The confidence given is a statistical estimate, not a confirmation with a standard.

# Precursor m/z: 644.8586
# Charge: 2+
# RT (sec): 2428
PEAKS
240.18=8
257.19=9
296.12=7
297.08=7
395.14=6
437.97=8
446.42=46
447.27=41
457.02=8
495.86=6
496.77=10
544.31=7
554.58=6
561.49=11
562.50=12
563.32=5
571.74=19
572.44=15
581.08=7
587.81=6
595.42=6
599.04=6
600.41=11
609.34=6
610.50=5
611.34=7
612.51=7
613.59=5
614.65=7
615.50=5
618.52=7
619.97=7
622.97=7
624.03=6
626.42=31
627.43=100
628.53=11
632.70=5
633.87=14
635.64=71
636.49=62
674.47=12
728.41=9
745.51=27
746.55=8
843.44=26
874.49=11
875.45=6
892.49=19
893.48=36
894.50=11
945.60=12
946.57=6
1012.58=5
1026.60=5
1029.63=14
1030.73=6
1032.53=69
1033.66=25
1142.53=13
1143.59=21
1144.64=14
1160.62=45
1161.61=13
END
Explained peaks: 240.18 -> b2-NH3; 257.19 -> b2; 437.97 -> y8^2; 446.42 -> y4; 561.49 -> y5; 581.08 -> y11^2; 635.64 -> parent-H2O^2; 674.47 -> y6; 728.41 -> b7; 745.51 -> y7; 746.55 -> y7+i; 843.44 -> b8; 874.49 -> y8; 875.45 -> y8+i; 945.60 -> y9; 946.57 -> y9+i; 1012.58 -> b10-NH3; 1029.63 -> b10; 1030.73 -> b10+i; 1032.53 -> y10; 1033.66 -> y10+i; 1143.59 -> y11-NH3; 1144.64 -> y11-NH3+i; 1160.62 -> y11; 1161.61 -> y11+i
Rank 1: KQSAEALDSVLK (99%)
Modified residues: none
Formula: C55H97N15O20
Theoretical neutral mass: 1287.7034 Da
Precursor mass error: -0.6 ppm
Matched intensity: 47%
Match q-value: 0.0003
Neutral mass: 1287.703 Da

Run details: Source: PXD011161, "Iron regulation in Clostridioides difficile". The analysed material came from Clostridioides difficile 050-P50-2011. Conditions of this sample: material: cells (cytoplasmic proteome); genotype: wild type; treatment: low iron; dose: 0.2 µM iron; time: exponential growth phase; medium: Clostridium difficile minimal medium (CDMM). The protease here was trypsin. Fragment spectra were generated by CID and measured on LTQ Orbitrap Elite. Fragment masses are of low resolution, good to about 0.5 m/z.